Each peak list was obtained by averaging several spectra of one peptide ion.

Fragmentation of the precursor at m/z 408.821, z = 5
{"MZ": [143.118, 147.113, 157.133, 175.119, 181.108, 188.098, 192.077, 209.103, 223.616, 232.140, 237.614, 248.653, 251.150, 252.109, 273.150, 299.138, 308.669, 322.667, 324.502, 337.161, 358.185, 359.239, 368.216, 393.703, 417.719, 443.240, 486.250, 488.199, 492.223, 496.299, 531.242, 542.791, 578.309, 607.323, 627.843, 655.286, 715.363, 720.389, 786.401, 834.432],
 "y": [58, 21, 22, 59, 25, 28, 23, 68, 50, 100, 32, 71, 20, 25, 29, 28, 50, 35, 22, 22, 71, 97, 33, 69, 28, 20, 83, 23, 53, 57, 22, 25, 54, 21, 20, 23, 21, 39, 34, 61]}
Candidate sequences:
#1 AHQHGIAAVALHNSHHI(+14.02)GR (0.99)
Mods: methylation on I17 | Molecular formula: C88H138N34O23 | Calculated monoisotopic mass: 2039.0674 Da | Bonds covered: 16 of 18 | Source protein: Hydroxycarboxylate dehydrogenase B (hcxB, P30178) | Position in protein: 105-123 | Order taken from the database: A1-H2, S14-H15
Explained peaks: y1 at 175.12, a2 at 181.11, b2 at 209.10, y2 at 232.14, b4^2 at 237.61, y4^2 at 248.65, internal LH at 251.15, internal HN at 252.11, y5-NH3^2 at 308.67, b6^2 at 322.67, y8^3 at 324.50, b3 at 337.16, b7^2 at 358.19, y3 at 359.24, b8^2 at 393.70, y7^2 at 417.72, b9^2 at 443.24, y8^2 at 486.25, y4 at 496.30, b5 at 531.24, y9^2 at 542.79, y10^2 at 578.31, y11^2 at 627.84, b7 at 715.36, y6 at 720.39, b8 at 786.40, y7 at 834.43

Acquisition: The biological material was derived from Escherichia coli. Fragmented by HCD.